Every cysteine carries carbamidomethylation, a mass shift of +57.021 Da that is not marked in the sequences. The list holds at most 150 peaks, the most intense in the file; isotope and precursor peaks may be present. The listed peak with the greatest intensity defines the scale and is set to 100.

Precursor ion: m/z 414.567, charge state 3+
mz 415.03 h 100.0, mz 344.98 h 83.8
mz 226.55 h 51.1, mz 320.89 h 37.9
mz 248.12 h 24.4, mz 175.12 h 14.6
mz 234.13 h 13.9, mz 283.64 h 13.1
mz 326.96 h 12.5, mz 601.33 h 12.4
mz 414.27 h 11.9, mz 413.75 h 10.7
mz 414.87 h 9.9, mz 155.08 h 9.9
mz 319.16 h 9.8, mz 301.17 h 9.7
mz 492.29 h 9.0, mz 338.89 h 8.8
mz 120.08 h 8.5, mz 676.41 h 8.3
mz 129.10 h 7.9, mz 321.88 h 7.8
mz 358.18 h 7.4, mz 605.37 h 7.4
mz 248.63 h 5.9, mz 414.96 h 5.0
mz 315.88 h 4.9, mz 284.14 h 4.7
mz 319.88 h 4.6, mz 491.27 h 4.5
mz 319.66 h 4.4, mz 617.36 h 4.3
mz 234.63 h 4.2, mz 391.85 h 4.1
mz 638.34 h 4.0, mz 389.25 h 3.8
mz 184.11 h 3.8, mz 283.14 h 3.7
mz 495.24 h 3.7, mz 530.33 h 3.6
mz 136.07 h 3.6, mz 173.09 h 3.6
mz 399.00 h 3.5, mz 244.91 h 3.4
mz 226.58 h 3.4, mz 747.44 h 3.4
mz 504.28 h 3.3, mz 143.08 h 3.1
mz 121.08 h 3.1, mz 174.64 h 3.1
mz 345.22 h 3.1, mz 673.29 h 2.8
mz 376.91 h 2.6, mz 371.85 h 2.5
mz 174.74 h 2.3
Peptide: RGSGHAAIFVAR
Reliability: 99%
Also possible: n/a
Modifications: none
Molecular formula: C54H88N20O14
Intensity explained: 23%
Backbone bonds with an ion: 8 of 11
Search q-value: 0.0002
Order taken from the database: R1-S3, V10-A11
Fragment annotation: y1 at 175.12, y3 at 345.22, y4 at 492.29, y5 at 605.37, y6 at 676.41, y7 at 747.44, b3 at 301.17, b4 at 358.18, b5 at 495.24, b5++ at 248.12, b6++ at 283.64, b7++ at 319.16, immonium F at 120.08, b5++ isotope at 248.63, b6++ isotope at 284.14, b7++ isotope at 319.66

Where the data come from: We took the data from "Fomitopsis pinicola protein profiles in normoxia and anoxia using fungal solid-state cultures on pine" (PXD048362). The sample was prepared from Fomitopsis pinicola. Digestion protease: trypsin. Run on Orbitrap Exploris 480.